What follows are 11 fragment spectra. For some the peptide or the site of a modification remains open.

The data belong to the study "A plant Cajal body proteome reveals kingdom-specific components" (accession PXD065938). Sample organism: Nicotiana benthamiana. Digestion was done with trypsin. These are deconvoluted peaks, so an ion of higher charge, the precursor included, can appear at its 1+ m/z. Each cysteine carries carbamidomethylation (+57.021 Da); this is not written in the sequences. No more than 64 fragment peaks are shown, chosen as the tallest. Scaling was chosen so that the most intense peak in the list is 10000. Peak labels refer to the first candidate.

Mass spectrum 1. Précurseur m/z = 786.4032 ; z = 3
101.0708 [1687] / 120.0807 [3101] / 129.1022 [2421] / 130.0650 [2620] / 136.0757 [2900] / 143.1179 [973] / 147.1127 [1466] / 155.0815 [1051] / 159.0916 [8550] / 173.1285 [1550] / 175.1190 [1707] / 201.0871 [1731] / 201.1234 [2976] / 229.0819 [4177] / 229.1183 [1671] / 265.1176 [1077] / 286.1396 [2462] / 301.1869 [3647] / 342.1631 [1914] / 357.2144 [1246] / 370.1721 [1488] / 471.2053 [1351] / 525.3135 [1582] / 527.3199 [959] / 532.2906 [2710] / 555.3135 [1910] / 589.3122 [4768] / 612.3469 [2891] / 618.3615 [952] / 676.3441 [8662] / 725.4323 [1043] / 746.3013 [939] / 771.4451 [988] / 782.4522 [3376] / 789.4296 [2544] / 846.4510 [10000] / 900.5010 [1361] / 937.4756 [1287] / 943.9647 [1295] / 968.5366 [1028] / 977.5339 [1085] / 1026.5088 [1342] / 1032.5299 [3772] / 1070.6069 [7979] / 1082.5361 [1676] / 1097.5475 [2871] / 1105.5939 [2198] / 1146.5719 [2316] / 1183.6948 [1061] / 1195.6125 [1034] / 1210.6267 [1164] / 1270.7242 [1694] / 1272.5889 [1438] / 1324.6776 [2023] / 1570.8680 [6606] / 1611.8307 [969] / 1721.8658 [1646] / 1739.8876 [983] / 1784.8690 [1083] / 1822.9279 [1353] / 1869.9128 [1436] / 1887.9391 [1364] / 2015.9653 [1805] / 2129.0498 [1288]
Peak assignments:
155.0815: int. GP
159.0916: Imm-W
175.1190: y1
201.0871: int. EA
201.1234: a2
229.1183: b2
286.1396: b3
525.3135: y5-64
527.3199: a6
532.2906: y4
555.3135: b6
589.3122: y5
612.3469: y6-64
676.3441: y6
725.4323: y7-64
782.4522: y8-64
789.4296: y7
846.4510: y8
968.5366: y9-64
1026.5088: b11
1032.5299: y9
1097.5475: b12
1146.5719: y10
1210.6267: b13
1324.6776: b14
1784.8690: y17-17
Suggested sequence: VEGVGIIGGDEALNWGLSGPM[+15.9949]LR isolated at M+1 - 95%
Modified residues: oxidation on M21
Elemental formula: C103H166N28O33S
Intensity explained: 51%

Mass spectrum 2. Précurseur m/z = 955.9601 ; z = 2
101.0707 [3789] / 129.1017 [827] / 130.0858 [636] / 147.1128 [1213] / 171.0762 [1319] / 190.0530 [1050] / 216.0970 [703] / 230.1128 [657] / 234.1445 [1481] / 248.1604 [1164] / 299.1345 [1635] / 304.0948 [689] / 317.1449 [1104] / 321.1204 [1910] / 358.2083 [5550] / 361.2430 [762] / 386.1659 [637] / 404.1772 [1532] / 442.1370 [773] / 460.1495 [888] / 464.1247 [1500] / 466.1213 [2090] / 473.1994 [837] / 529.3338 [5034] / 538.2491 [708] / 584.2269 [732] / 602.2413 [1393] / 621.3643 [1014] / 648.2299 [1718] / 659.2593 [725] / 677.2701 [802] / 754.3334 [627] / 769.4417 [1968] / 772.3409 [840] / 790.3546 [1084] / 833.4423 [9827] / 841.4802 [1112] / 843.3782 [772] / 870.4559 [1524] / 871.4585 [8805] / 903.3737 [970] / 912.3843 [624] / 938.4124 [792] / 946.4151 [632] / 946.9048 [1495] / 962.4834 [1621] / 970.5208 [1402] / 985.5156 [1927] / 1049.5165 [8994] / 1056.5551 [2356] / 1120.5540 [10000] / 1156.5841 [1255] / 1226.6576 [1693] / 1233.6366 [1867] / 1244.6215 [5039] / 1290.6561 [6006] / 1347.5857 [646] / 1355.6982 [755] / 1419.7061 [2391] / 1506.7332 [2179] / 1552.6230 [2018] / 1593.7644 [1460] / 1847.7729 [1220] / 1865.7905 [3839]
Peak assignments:
101.0707: Imm-Q
129.1017: y1-18
130.0858: y1-17
147.1128: y1
171.0762: b2-18
216.0970: int. QS
230.1128: int. TQ
248.1604: y2
299.1345: b3-18
317.1449: b3
361.2430: y3
386.1659: b4-18
404.1772: b4
473.1994: b5-18
602.2413: b6-18
621.3643: y5
659.2593: b7-18
677.2701: b7
769.4417: y7-64
772.3409: b8-18
790.3546: b8
833.4423: y7
843.3782: b9-18
962.4834: y8
985.5156: y9-64
1049.5165: y9
1056.5551: y10-64
1120.5540: y10
1226.6576: y12-64
1233.6366: y11
1290.6561: y12
1355.6982: y13-64
1419.7061: y13
1506.7332: y14
1593.7644: y15
Suggested sequence: STQSSEGLASEPDM[+15.9949]LLTK isolated at M+1 - 99%
Modified residues: oxidation on M14
Elemental formula: C78H132N20O33S
Intensity explained: 58%

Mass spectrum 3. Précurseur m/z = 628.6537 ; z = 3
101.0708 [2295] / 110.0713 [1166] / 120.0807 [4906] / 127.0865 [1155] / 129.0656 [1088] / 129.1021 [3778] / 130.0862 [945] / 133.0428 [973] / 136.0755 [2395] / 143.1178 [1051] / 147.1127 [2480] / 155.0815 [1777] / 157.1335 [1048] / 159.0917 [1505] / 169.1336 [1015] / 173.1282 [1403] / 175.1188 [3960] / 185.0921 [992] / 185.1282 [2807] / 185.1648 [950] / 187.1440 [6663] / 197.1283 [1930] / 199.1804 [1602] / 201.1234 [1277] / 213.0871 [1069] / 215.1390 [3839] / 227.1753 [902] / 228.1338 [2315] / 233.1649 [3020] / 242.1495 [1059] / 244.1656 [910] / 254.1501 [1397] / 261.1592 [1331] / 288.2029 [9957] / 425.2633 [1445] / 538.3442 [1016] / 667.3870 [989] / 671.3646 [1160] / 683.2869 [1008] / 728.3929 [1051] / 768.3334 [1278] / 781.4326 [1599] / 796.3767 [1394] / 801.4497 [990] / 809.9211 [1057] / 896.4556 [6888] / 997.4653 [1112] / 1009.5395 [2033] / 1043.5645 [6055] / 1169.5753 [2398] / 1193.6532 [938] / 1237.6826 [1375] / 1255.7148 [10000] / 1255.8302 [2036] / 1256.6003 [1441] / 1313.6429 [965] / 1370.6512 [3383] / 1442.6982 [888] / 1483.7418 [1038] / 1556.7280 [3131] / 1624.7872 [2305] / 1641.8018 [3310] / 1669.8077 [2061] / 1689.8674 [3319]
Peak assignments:
101.0708: Imm-Q
110.0713: Imm-H
129.1021: y1-18
130.0862: y1-17
133.0428: Imm-C(cam)
147.1127: y1
159.0917: Imm-W
187.1440: a2
197.1283: b2-18
215.1390: b2
796.3767: y6-17
1313.6429: y10
1556.7280: y12
1669.8077: y13
Suggested sequence: TLINQ[+0.9840]SLNWQHQLCK - 40% / TLIN[+0.9840]QSLNWQHQLCK - 30% / another sequence or form - 30%
Same sequence; the site is what is uncertain.

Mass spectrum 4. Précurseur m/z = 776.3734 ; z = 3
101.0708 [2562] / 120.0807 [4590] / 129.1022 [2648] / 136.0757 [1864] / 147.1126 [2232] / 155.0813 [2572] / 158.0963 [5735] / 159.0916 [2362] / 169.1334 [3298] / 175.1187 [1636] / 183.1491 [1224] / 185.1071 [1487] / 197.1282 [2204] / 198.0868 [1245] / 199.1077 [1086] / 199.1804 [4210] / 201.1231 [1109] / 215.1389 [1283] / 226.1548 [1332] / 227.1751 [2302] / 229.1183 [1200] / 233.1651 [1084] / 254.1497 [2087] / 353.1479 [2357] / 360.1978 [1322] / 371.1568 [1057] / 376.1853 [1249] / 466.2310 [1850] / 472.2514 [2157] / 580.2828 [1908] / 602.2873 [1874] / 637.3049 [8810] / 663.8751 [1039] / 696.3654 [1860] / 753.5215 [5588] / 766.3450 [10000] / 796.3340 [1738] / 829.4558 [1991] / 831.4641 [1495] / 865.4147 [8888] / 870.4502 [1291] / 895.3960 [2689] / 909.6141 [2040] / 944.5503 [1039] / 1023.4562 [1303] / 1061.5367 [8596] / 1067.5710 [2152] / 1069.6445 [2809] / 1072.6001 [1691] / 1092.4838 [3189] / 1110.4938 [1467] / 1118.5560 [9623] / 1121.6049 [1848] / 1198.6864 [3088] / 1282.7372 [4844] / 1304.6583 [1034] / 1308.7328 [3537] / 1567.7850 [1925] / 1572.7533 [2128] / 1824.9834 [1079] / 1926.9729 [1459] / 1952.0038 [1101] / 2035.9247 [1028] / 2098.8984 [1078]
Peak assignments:
101.0708: Imm-Q
136.0757: Imm-Y
159.0916: Imm-W
175.1187: y1
254.1497: int. VGP
360.1978: y4
580.2828: y6
637.3049: y7
766.3450: y8
865.4147: y9
1061.5367: y11
1118.5560: y12
1304.6583: y14
Suggested sequence: WACDM[+15.9949]LVQSVGPVVEGGYGAGR isolated at M+3 - 75% / W[+15.9949]ACDMLVQSVGPVVEGGYGAGR isolated at M+3 - 10%
Same sequence; the site is what is uncertain.

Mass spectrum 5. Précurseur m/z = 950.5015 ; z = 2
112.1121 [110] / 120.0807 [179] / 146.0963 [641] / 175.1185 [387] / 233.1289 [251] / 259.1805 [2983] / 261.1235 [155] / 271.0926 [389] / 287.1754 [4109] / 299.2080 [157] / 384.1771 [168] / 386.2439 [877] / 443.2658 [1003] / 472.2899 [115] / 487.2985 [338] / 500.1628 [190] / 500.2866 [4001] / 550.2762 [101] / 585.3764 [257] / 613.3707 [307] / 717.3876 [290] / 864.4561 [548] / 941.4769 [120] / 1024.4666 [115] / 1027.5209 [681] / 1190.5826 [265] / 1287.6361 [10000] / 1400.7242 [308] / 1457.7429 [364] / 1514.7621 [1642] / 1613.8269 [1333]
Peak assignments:
112.1121: a1
120.0807: Imm-F
175.1185: y1
233.1289: int. PY-28
259.1805: a2
261.1235: int. PY
287.1754: b2
386.2439: b3
443.2658: b4
472.2899: a5
487.2985: y4
500.2866: b5
585.3764: a6
613.3707: b6
717.3876: y6
864.4561: y7
1027.5209: y8
1190.5826: y9
1287.6361: y10
1400.7242: y11
1457.7429: y12
1514.7621: y13
1613.8269: y14
Suggested sequence: [+26.0157]-IFVGGLPYYFTEAQIR - 85% / another sequence or form - 15%
Modified residues: an acetaldehyde adduct on the N-terminus
Intensity explained: 94%

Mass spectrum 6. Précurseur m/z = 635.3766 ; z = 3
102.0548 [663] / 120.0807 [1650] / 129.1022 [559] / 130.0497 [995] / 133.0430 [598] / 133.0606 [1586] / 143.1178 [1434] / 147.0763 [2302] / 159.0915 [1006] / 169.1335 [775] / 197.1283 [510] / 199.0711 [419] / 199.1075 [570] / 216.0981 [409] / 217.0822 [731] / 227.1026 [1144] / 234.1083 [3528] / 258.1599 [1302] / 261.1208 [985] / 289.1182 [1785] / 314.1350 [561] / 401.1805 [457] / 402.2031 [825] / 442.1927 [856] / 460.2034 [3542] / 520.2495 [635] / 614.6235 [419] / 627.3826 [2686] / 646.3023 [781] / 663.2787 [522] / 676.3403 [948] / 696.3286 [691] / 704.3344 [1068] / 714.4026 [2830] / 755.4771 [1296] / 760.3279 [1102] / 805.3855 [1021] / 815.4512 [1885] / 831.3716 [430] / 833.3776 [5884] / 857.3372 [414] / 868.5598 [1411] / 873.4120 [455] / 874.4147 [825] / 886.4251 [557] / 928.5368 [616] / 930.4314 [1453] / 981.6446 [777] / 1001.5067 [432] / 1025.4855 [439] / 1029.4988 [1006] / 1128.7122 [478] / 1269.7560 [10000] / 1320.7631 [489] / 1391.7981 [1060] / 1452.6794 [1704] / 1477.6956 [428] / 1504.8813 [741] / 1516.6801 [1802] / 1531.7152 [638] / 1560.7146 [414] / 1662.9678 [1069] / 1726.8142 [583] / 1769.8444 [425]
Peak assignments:
129.1022: y1-18
1320.7631: y13
1391.7981: y14
1504.8813: y15
1662.9678: y17
Suggested sequence: GAISALASLQGHLLIASGPK - 50% / another sequence or form - 50%

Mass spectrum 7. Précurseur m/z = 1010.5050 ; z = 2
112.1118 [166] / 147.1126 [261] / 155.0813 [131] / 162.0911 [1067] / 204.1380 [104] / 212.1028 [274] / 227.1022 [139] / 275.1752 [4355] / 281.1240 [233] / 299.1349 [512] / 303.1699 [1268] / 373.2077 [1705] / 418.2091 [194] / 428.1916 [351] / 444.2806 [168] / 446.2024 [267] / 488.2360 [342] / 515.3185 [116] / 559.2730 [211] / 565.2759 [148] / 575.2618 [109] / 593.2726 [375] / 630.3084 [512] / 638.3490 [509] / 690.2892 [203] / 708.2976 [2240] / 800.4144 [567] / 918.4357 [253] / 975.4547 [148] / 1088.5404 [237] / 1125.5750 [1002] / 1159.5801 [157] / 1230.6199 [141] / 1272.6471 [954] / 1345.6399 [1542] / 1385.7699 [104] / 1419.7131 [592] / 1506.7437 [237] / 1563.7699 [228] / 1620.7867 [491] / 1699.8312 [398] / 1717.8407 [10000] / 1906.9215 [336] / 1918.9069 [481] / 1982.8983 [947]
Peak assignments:
112.1118: a1
147.1126: y1
155.0813: int. PG
212.1028: int. PGG
227.1022: int. PE
275.1752: a2
299.1349: int. PGGS
303.1699: b2
373.2077: y3
446.2024: int. PGGSF
488.2360: y4
559.2730: y5
593.2726: int. PGGSFF
630.3084: y6
800.4144: y8
1125.5750: y11
1272.6471: y12
1419.7131: y13
1506.7437: y14
1563.7699: y15
1620.7867: y16
1699.8312: y17-18
1717.8407: y17
Suggested sequence: [+26.0157]-LYPGGSFFDPLGLAADPEK - 70% / another sequence or form - 30%

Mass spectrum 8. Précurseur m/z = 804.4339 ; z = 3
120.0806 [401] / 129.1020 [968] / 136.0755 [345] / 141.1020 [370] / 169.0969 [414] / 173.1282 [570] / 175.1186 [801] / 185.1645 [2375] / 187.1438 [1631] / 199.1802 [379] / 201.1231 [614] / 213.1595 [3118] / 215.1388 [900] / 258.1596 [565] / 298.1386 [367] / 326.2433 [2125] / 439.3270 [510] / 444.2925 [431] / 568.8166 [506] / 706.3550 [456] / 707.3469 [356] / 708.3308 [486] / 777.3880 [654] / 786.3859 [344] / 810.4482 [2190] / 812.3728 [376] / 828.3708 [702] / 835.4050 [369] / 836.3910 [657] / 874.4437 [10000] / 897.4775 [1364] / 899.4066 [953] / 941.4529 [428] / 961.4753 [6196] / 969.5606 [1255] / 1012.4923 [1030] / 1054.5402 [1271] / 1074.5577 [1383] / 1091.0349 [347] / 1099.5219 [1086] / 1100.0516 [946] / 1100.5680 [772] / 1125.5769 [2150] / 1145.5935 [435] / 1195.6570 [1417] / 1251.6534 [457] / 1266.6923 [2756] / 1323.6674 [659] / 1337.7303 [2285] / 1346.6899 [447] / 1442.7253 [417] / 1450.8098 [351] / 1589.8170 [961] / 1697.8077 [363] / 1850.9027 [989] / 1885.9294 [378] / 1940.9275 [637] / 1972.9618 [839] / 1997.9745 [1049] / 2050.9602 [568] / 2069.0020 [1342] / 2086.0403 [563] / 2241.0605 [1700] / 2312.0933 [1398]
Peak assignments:
175.1186: y1
185.1645: a2
213.1595: b2
298.1386: int. PEA
326.2433: b3
439.3270: b4
969.5606: b9
1195.6570: b11
1266.6923: b12
1337.7303: b13
1450.8098: b14
Suggested sequence: IVLISGKEEPEAALSPAMDAVIR isolated at M+2 - 80% / another sequence or form - 20%

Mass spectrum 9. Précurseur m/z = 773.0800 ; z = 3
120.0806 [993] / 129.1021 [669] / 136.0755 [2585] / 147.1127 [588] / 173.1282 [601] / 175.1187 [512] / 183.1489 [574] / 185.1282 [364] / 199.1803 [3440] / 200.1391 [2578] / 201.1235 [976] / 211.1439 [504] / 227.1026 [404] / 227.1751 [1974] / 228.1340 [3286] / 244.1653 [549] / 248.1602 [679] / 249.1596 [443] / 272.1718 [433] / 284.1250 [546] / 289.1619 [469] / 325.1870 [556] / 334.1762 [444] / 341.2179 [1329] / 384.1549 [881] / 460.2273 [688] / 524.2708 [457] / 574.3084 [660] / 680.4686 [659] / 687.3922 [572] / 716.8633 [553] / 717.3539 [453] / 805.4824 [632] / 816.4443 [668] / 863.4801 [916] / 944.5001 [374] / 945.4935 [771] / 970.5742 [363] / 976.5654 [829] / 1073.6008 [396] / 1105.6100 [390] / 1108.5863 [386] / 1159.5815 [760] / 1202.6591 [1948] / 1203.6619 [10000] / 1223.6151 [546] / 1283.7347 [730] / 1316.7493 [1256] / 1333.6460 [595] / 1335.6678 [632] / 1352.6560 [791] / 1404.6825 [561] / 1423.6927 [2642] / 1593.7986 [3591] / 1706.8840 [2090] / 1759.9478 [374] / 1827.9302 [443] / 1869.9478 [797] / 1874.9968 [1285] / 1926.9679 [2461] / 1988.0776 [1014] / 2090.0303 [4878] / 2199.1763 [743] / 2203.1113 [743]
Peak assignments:
120.0806: Imm-F
129.1021: y1-18
136.0755: Imm-Y
147.1127: y1
199.1803: a2
227.1751: b2
248.1602: y2
334.1762: int. LYG
384.1549: int. YGY
524.2708: y4
1108.5863: y9
1223.6151: y10
1352.6560: y11
1423.6927: y12
1593.7986: y14
1706.8840: y15
1869.9478: y16
1926.9679: y17
2090.0303: y18
2203.1113: y19
Suggested sequence: ILYGYLGIAEDLDKLDFETK isolated at M+1 - 90%
Modified residues: none
Elemental formula: C108H166N22O34
Intensity explained: 42%

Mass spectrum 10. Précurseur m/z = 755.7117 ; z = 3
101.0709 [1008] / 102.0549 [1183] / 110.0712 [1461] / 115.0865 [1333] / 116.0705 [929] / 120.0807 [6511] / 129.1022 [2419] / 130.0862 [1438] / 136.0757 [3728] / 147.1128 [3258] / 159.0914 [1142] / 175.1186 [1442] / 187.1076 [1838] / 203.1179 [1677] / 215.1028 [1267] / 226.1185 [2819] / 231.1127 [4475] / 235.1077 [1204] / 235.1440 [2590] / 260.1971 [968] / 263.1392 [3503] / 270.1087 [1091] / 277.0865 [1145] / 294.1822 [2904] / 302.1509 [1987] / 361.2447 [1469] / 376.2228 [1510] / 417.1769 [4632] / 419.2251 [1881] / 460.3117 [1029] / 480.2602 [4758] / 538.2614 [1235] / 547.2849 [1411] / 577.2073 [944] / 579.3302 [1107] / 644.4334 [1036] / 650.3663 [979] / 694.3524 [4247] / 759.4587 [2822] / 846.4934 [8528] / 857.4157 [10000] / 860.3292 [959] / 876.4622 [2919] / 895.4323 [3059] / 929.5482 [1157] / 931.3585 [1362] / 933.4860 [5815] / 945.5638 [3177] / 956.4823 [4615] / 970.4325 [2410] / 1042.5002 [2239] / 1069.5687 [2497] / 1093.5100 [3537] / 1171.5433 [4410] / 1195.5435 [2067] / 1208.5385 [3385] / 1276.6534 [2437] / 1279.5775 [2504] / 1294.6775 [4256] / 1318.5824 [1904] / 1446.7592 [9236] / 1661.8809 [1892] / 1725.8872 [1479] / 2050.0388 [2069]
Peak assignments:
101.0709: Imm-Q
102.0549: Imm-E
120.0807: Imm-F
129.1022: y1-18
130.0862: y1-17
136.0757: Imm-Y
147.1128: y1
235.1440: a2
263.1392: b2
376.2228: b3
419.2251: y4
547.2849: y5
694.3524: y6
857.4157: y7
956.4823: y8
970.4325: b8
1069.5687: y9
1195.5435: b10
1294.6775: y11
Suggested sequence: VYLFGCTEPQLVYFQGQSK isolated at M+1 - 90%
Modified residues: only the fixed ones
Elemental formula: C105H154N24O30S
Intensity explained: 36%

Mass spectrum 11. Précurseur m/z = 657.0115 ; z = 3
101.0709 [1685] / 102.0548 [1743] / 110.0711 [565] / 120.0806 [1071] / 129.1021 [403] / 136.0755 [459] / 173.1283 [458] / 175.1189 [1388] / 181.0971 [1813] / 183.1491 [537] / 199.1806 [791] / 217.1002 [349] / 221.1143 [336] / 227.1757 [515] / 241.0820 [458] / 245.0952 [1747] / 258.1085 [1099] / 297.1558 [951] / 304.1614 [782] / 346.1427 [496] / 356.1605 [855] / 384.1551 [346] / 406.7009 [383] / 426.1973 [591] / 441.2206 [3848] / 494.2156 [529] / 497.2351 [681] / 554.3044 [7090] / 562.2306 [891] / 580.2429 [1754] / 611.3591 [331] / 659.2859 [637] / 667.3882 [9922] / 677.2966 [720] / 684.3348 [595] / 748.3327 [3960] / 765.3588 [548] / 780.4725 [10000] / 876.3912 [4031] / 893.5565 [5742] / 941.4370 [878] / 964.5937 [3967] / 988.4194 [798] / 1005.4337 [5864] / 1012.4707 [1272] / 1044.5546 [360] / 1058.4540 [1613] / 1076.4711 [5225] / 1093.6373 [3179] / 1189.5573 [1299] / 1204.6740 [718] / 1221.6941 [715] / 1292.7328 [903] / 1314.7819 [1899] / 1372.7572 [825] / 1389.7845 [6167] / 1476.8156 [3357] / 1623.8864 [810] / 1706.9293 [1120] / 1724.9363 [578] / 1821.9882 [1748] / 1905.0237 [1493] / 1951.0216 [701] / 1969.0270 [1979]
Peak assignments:
101.0709: Imm-Q
102.0548: Imm-E
110.0711: Imm-H
120.0806: Imm-F
175.1189: y1
181.0971: b2-64
199.1806: int. LL-28
217.1002: a2
221.1143: y3^2
227.1757: int. LL
245.0952: b2
258.1085: int. QE
297.1558: int. PAQ
304.1614: y2
346.1427: b3
426.1973: int. PAQE
441.2206: y3
497.2351: int. PAQEA
554.3044: y4
562.2306: b5-18
580.2429: b5
659.2859: b6-18
667.3882: y5
677.2966: b6
684.3348: b7-64
748.3327: b7
780.4725: y6
876.3912: b8
893.5565: y7
941.4370: b9-64
964.5937: y8
1005.4337: b9
1012.4707: b10-64
1058.4540: b10-18
1076.4711: b10
1093.6373: y9
1189.5573: b11
1204.6740: y10-17
1221.6941: y10
1292.7328: y11
1372.7572: y12-17
1389.7845: y12
1476.8156: y13
1623.8864: y14
1706.9293: y15-18
1724.9363: y15
1821.9882: y16
1969.0270: prec
Suggested sequence: M[+15.9949]PTFSPAQEALLLIHER - 75% / another sequence or form - 25%